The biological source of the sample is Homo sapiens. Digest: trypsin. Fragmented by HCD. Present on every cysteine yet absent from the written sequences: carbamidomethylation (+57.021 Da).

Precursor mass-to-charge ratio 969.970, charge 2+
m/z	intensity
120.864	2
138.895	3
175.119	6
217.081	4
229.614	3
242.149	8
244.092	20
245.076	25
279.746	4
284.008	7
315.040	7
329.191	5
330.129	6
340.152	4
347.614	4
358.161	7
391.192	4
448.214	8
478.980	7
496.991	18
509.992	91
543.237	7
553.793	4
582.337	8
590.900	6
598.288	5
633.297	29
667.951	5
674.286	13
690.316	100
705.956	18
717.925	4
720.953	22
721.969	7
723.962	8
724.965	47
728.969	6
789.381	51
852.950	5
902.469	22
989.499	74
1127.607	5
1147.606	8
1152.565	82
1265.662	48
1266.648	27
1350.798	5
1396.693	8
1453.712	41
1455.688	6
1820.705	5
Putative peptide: DQ[Deamidated]LQGMLYSLVGGQGSER
P(correct): 99%
Chemical formula: C81H131N23O30S | Monoisotopic mass: 1937.9153 Da | From protein: Protein sel-1 homolog 3 (SEL1L3, Q68CR1) | Residues: 589-606 | Organism: Homo sapiens
Ions assigned: 175.119 = y1, 391.192 = y3, 448.214 = y4, 633.297 = y6, 690.316 = y7, 789.381 = y8, 902.469 = y9, 989.499 = y10, 1152.565 = y11, 1265.662 = y12, 1396.693 = y13, 1453.712 = y14, 245.076 = b2, 358.161 = b3, 543.237 = b5, 674.286 = b6, 340.152 = b3-H2O, 217.081 = a2, 242.149 = internal-LQ